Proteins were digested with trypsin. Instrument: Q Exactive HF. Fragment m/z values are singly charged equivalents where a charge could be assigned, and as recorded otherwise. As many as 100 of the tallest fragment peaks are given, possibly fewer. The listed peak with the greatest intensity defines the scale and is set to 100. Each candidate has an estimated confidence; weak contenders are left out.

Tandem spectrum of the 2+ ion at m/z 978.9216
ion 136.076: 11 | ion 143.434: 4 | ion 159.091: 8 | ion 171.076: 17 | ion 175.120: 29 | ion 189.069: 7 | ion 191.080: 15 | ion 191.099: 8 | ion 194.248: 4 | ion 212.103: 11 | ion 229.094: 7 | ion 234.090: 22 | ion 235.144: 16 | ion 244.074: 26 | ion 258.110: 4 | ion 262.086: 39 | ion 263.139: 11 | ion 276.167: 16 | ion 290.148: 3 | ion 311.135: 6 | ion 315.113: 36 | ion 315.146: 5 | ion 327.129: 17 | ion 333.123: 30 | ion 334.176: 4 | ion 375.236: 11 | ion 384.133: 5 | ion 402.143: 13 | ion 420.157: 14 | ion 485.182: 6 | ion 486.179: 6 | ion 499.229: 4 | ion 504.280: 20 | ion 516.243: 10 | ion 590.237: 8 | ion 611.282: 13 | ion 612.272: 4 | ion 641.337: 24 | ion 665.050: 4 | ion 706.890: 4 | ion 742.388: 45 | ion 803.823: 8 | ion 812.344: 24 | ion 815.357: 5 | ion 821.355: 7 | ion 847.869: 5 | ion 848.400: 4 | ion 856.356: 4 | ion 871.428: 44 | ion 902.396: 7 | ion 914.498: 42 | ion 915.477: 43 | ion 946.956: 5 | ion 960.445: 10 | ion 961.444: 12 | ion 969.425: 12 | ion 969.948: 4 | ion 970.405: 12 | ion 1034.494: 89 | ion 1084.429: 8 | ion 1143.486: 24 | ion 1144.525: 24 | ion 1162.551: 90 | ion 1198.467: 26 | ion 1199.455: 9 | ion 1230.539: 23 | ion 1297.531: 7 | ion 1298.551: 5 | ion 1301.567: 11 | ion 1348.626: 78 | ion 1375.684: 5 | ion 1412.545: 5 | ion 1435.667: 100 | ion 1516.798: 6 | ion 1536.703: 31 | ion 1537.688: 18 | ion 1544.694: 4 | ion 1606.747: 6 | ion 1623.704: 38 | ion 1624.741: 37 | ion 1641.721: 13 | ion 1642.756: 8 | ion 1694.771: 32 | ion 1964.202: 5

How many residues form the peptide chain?
Residue count: 19.

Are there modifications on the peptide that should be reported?
No, nothing to report.

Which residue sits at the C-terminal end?
Arginine (R).

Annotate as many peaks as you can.
175.120,y1
290.148,y2
516.243,y4
815.357,y7
902.396,y8
1143.486,y11
1230.539,y12
1301.567,y13
1641.721,y16
229.094,b2
1623.704,y16-H2O
970.405,p-NH3 2+
159.091,W immonium

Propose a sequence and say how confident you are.
NNSPGWASPGSSPSDEPDR
Confidence: secure

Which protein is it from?
DUF7847 domain-containing protein (SRIMR7_25175, A0ABY3Z552), residues 2 to 20.

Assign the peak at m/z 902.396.
mz=902.396; ion=y8; description=the last 8 residues (SPSDEPDR), charge 1+

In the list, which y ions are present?
y1, y2, y4, y7, y8, y11, y12, y13 and y16.